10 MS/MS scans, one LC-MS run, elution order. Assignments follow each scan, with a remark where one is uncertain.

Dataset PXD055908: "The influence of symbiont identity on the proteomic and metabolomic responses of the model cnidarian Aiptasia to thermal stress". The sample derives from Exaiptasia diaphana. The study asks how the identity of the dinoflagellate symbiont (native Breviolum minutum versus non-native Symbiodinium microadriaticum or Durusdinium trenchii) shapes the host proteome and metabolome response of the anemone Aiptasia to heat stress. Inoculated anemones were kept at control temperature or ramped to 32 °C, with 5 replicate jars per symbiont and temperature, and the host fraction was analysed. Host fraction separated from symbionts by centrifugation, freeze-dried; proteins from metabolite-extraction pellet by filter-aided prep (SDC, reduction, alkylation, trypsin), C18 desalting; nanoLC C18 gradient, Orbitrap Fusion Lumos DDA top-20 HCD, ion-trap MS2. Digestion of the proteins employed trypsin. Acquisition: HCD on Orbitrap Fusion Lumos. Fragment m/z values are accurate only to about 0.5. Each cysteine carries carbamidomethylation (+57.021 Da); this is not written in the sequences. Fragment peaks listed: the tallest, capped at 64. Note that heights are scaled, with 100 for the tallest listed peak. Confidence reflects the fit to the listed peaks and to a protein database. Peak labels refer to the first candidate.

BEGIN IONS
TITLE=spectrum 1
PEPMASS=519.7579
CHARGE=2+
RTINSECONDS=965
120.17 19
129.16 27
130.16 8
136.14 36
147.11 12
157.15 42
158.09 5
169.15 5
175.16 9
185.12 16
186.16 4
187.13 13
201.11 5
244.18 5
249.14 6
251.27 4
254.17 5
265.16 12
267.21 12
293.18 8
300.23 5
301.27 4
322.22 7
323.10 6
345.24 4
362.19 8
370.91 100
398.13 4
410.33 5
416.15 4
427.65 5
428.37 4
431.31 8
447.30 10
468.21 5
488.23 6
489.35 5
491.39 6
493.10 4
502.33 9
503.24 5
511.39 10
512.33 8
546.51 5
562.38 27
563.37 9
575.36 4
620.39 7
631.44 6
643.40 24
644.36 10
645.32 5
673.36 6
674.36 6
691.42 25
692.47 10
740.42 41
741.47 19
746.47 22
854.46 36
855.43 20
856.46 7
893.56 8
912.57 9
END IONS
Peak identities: 147.11 y1 +K; 362.19 y3 +NT; 491.39 y4 +E; 562.38 y5 +A; 691.42 y6 +E; 854.46 y7 +Y; 185.12 b2 +AL; 129.16 y1-H2O; 345.24 y3-NH3; 673.36 y6-H2O; 157.15 a2; 136.14 Imm-Y; 563.37 y5 M+1; 692.47 y6 M+1; 855.43 y7 M+1
Potential peptides:
- ALYEAENTK	0.98
Modifications: none
Precursor error: -1.6 ppm

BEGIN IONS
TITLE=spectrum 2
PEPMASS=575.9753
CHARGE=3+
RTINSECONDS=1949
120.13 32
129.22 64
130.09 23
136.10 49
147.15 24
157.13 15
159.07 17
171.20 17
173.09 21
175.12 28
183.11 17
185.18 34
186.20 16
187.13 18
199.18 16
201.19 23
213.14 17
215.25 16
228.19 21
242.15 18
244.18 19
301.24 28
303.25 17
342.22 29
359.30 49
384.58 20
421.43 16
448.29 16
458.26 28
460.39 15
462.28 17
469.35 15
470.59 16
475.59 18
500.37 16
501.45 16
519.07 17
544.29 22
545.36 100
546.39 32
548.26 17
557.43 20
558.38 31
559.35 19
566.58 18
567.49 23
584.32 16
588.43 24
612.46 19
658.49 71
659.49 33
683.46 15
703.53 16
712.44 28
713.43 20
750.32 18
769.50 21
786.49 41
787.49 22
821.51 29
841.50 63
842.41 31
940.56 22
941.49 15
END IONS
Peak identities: 175.12 y1 +R; 359.30 y3 +PS; 458.26 y4 +V; 545.36 y5 +S; 658.49 y6 +I; 786.49 y7 +Q; 242.15 b3 +GPS; 469.35 b5 +KV; 584.32 b6 +D; 712.44 b8 +GA; 841.50 b9 +E; 421.43 b9(2+); 940.56 b10 +V; 157.13 y1-H2O; 244.18 y2-H2O; 769.50 y7-NH3; 546.39 y5 M+1; 659.49 y6 M+1; 787.49 y7 M+1; 842.41 b9 M+1; 941.49 b10 M+1
Potential peptides:
- GPSKVDGAEVQISVPSR	0.99
Modifications: none
Precursor error: -1.0 ppm

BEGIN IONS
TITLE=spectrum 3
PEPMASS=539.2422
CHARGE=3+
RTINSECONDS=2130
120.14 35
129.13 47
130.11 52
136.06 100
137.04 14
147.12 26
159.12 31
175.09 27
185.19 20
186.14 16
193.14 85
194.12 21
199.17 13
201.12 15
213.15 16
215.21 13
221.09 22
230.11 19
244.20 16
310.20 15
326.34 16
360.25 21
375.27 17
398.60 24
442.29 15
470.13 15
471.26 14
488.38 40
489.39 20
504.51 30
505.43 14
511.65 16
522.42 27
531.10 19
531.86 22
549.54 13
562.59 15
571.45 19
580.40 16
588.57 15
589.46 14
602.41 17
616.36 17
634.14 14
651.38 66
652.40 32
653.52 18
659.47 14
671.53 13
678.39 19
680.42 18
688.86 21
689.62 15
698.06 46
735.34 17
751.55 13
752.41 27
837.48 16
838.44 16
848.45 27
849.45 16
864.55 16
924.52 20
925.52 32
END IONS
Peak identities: 175.09 y1 +R; 360.25 y3 +QG; 488.38 y4 +Q; 651.38 y5 +Y; 326.34 y5(2+); 752.41 y6 +T; 678.39 b6; 120.14 Imm-F; 136.06 Imm-Y; 159.12 Imm-W; 652.40 y5 M+1
Potential peptides:
- GKDDFDWTYQQGR	0.90
Modifications: none
Precursor error: -0.9 ppm

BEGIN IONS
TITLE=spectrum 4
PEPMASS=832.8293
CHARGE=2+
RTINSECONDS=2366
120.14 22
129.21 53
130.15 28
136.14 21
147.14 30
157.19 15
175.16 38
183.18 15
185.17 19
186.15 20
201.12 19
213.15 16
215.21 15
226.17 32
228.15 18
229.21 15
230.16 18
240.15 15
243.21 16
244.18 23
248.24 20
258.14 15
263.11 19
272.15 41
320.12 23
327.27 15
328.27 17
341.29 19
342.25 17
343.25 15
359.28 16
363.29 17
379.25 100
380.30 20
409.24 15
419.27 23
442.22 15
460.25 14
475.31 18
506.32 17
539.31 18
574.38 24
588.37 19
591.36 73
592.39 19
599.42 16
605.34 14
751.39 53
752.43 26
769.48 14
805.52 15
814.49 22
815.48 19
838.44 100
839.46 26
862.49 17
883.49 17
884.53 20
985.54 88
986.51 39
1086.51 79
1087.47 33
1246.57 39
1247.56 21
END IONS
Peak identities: 175.16 y1 +R; 379.25 y3 +GF; 591.36 y5 +PD; 751.39 y6 +C; 838.44 y7 +S; 985.54 y8 +F; 1086.51 y9 +T; 1246.57 y10 +C; 157.19 b2 +VG; 272.15 b3 +D; 419.27 b4 +M(ox); 129.21 a2; 244.18 a3; 120.14 Imm-F; 380.30 y3 M+1; 592.39 y5 M+1; 752.43 y6 M+1; 839.46 y7 M+1; 986.51 y8 M+1; 1087.47 y9 M+1; 1247.56 y10 M+1
Potential peptides:
- VGDM(ox)CTFSCPDGFR	0.99
Modifications: oxidation on M4
Precursor error: +0.7 ppm

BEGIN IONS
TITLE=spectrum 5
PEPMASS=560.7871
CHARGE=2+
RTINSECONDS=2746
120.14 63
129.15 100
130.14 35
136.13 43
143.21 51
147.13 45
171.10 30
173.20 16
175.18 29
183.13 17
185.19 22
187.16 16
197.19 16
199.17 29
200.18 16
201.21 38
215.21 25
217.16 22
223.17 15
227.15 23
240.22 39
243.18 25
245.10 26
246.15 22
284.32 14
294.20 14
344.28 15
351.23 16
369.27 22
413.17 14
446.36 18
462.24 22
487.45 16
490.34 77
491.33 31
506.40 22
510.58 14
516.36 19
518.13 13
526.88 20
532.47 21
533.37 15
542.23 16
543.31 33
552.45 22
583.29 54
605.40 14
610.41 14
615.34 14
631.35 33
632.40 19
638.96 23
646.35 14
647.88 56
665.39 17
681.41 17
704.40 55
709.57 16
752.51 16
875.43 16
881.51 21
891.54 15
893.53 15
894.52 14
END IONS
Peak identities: 147.13 y1 +K; 490.34 y4 +PFV; 605.40 y5 +D; 752.51 y6 +F; 881.51 y7 +E; 240.22 b2 +(pyro)-QK; 369.27 b3 +E; 516.36 b4 +F; 631.35 b5 +D; 875.43 b7 +PF; 129.15 y1-H2O; 223.17 b2-NH3; 351.23 b3-H2O; 120.14 Imm-F; 491.33 y4 M+1
Potential peptides:
- (pyro)-QKEFDPFVK	0.90
Modifications: cyclisation to pyroglutamate on the N-terminus
Precursor error: -0.4 ppm

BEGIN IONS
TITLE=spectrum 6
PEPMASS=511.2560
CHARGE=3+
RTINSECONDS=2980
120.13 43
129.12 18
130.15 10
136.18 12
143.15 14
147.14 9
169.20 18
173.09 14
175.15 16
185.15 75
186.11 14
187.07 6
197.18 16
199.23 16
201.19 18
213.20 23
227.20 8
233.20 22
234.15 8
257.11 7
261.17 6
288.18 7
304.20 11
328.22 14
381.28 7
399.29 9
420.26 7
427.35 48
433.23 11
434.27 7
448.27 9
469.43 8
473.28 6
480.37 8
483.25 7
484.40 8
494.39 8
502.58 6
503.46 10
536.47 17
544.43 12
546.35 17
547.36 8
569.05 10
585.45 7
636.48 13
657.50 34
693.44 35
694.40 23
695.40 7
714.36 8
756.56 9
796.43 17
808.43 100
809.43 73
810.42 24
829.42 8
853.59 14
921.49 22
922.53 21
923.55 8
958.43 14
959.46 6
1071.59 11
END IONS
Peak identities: 175.15 y1 +R; 288.18 y2 +L; 448.27 y3 +C; 585.45 y4 +H; 714.36 y5 +E; 829.42 y6 +D; 958.43 y7 +E; 1071.59 y8 +L; 536.47 y8(2+); 636.48 y10(2+) +SL; 261.17 b2 +FL; 233.20 a2; 546.35 a5; 120.13 Imm-F; 959.46 y7 M+1
Potential peptides:
- FLSLLEDEHCLR	0.90
Modifications: only the fixed ones
Precursor error: -2.5 ppm

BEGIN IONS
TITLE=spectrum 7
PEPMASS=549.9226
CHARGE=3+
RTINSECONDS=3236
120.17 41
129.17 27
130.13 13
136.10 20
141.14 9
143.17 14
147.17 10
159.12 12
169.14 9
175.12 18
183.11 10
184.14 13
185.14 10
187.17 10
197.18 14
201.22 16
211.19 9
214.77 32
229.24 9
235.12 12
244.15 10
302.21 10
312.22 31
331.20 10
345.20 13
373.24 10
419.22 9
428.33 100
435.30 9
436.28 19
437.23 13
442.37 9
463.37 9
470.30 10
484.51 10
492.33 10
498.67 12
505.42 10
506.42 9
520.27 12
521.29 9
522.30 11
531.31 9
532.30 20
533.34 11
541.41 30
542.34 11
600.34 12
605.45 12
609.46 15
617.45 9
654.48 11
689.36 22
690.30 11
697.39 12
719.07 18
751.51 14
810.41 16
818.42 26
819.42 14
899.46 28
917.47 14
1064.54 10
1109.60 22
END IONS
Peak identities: 175.12 y1 +R; 312.22 y2 +H; 689.36 y5 +FDD; 345.20 y5(2+); 818.42 y6 +E; 917.47 y7 +V; 1064.54 y8 +F; 428.33 y10(3+) +FA; 719.07 y12(2+) +PG; 184.14 a2; 120.17 Imm-F; 690.30 y5 M+1; 819.42 y6 M+1
Potential peptides:
- NPPGFAFVEFDDHR	0.95
Modifications: none
Precursor error: -1.1 ppm

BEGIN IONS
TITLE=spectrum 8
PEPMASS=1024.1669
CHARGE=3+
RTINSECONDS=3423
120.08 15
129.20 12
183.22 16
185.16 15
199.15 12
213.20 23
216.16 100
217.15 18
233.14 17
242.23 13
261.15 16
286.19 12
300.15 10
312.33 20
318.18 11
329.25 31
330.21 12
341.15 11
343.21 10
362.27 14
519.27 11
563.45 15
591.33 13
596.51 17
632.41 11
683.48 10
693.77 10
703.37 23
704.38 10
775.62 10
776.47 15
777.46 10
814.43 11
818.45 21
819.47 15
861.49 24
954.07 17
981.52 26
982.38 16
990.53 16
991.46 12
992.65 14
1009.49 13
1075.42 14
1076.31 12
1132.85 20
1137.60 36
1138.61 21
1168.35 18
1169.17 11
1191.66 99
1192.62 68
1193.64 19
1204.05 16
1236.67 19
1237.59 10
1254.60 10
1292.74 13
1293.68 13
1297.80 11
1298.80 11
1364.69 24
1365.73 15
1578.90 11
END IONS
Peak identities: -
Potential peptides: none found

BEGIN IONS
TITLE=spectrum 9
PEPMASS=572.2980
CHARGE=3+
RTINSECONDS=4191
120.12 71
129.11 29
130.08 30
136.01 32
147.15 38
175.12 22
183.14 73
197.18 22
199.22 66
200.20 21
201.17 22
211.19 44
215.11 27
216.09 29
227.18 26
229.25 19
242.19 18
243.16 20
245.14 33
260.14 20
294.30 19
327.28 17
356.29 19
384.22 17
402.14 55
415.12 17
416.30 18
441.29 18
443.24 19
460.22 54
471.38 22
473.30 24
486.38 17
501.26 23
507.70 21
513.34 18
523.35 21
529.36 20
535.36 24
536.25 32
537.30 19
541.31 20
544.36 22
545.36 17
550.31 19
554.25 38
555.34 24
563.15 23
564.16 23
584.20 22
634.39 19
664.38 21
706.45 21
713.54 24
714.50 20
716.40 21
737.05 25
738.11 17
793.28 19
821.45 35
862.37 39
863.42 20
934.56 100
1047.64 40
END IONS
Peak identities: 175.12 y1 +R; 716.40 y5; 215.11 b4(2+); 486.38 b5 +G; 713.54 b13-H2O(2+); 415.12 y3-NH3 or y6(2+); 507.70 y8(2+) or y13(3+); 120.12 Imm-F
Potential peptides:
- GHSFGDTAILKRCPR	0.40
- SQLSPMEDNISPLKR	0.20
The evidence is split between these peptides.

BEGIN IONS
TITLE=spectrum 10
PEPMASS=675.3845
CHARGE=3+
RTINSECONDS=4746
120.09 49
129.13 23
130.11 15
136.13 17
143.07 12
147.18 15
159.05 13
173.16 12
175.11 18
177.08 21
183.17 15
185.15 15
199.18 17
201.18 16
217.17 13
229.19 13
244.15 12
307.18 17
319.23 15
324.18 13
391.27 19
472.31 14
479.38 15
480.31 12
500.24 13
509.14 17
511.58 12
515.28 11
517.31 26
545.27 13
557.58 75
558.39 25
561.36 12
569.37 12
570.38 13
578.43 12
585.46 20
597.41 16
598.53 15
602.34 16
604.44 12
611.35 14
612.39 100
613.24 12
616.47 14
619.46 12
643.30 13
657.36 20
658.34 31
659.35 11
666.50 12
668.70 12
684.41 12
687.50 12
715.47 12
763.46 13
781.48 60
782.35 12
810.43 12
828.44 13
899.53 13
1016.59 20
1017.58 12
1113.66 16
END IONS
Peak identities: 147.18 y1 +K; 307.18 y2 +C; 517.31 y4 +PI; 616.47 y5 +V; 763.46 y6 +F; 1016.59 y9 +PGV; 509.14 y9(2+); 1113.66 y10 +P; 557.58 y10(2+); 899.53 y17(2+); 715.47 b7; 129.13 y1-H2O; 199.18 a2; 120.09 Imm-F; 1017.58 y9 M+1
Potential peptides:
- ILGINGFPVPPGVFVPICK	0.98
Modifications: only the fixed ones
Precursor error: -0.6 ppm